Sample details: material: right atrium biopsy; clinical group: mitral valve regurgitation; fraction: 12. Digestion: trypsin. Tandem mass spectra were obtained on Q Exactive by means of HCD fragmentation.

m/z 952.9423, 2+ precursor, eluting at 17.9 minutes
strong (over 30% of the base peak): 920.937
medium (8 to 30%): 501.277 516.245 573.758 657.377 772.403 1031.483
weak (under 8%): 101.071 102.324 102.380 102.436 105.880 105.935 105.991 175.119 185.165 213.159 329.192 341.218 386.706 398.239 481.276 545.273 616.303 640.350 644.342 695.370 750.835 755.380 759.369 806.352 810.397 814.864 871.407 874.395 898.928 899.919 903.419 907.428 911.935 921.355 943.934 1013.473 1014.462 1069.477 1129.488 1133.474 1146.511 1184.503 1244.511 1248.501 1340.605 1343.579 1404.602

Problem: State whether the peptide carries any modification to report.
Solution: Yes, the peptide carries oxidation on M5.

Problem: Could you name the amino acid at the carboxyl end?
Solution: Arginine, R.

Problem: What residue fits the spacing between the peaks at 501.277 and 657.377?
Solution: The gap is 156.100, which matches arginine (R), residue mass 156.101.

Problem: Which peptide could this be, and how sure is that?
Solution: VLQGM[+15.9949]VDDGSDDRPAGTR
Estimated confidence: 0.99

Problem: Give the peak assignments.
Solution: 175.119 (y1 +R), 501.277 (y5), 657.377 (y6 +R), 772.403 (y7 +D), 1031.483 (y10 +GSD), 516.245 (y10++), 1146.511 (y11 +D), 573.758 (y11++), 213.159 (b2 +VL), 341.218 (b3 +Q), 398.239 (b4 +G), 545.273 (b5 +M[+15.9949]), 644.342 (b6 +V), 759.369 (b7 +D), 874.395 (b8 +D), 1133.474 (b11 +GSD), 1248.501 (b12 +D), 1404.602 (b13 +R), 640.350 (y6-NH3), 755.380 (y7-NH3), 1013.473 (y10-H2O), 1014.462 (y10-NH3), 1129.488 (y11-NH3), 1244.511 (y12-NH3), 1343.579 (y13-NH3), 481.276 (b5-CH4SO), 695.370 (b7-CH4SO), 810.397 (b8-CH4SO), 1069.477 (b11-CH4SO), 1184.503 (b12-CH4SO), 1340.605 (b13-CH4SO), 806.352 (b16-H2O++), 185.165 (a2), 920.937 (parent-CH4SO++), 943.934 (parent-H2O++), 101.071 (imm(Q))

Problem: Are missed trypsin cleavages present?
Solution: No site was missed.

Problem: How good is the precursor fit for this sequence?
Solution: theoretical_mz=952.9420; error=+0.3 ppm.

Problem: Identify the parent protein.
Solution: PDZ and LIM domain protein 3 (PDLIM3, Q53GG5), residues 255 to 272.

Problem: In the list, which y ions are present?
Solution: y1, y5, y6, y7, y10 and y11.